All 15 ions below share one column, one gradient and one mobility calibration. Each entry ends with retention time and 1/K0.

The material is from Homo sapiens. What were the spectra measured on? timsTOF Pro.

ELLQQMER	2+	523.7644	39.0	0.876
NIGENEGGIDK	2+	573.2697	24.3	0.880
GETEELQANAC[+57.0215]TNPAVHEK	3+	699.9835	33.0	0.909
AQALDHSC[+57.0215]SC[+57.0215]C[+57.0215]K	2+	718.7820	8.6	0.967
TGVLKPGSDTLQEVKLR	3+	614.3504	46.5	0.932
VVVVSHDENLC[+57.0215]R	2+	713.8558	29.9	1.007
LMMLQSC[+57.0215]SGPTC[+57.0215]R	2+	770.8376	45.6	1.019
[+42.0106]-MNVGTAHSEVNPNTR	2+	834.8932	38.1	1.100
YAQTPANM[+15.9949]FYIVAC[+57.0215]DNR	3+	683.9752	61.0	0.915
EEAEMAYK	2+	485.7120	22.3	0.820
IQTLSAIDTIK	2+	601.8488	55.0	0.960
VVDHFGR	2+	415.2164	16.1	0.787
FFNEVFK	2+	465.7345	55.8	0.828
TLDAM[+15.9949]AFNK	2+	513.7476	33.4	0.835
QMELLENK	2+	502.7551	37.1	0.835